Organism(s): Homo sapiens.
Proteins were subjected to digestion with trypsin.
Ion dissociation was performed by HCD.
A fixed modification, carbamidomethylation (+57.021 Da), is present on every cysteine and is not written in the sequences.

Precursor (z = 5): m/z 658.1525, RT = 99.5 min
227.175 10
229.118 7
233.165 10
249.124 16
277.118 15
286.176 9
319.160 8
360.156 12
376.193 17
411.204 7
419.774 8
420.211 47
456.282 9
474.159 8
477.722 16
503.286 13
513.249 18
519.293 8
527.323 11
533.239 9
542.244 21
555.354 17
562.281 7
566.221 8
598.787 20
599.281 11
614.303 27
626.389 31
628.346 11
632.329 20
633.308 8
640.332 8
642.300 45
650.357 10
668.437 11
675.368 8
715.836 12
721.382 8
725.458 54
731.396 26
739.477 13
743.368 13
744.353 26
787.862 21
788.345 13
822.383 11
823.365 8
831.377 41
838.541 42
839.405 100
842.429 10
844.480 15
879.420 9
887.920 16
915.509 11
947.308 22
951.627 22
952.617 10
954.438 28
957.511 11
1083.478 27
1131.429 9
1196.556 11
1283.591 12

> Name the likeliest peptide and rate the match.
AVKDLVVLLFETALLSSGFSLEDPQTHSNR, 0.99

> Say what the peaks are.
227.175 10 int LL
229.118 7 int DL
233.165 10 none
249.124 16 int FE-CO
277.118 15 int FE
286.176 9 int TAL
319.160 8 none
360.156 12 none
376.193 17 y3
411.204 7 y7-H2O++
419.774 8 b8++
420.211 47 y7++
456.282 9 int VKDL
474.159 8 none
477.722 16 y8++
503.286 13 int LLFE
513.249 18 y4
519.293 8 none
527.323 11 b5
533.239 9 y9-H2O++
542.244 21 y9++
555.354 17 none
562.281 7 none
566.221 8 none
598.787 20 y10++
599.281 11 none
614.303 27 y5
626.389 31 b6
628.346 11 none
632.329 20 none
633.308 8 none
640.332 8 none
642.300 45 y11++
650.357 10 none
668.437 11 none
675.368 8 none
715.836 12 y12++
721.382 8 none
725.458 54 b7
731.396 26 none
739.477 13 none
743.368 13 none
744.353 26 y13++
787.862 21 y14++
788.345 13 none
822.383 11 y7-NH3
823.365 8 none
831.377 41 y15++
838.541 42 b8
839.405 100 y7
842.429 10 none
844.480 15 none
879.420 9 y16-NH3++
887.920 16 y16++
915.509 11 none
947.308 22 none
951.627 22 b9
952.617 10 none
954.438 28 y8
957.511 11 none
1083.478 27 y9
1131.429 9 none
1196.556 11 y10
1283.591 12 y11

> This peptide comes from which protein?
Heat shock protein HSP 90-beta (HSP90AB1, P08238), residues 650 to 679.

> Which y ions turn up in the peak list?
y3, y4, y5, y7, y8, y9, y10, y11, y12, y13, y14, y15 and y16.

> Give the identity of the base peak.
m/z: 839.405 | Ion: y7 | Description: the last 7 residues (PQTHSNR), charge 1+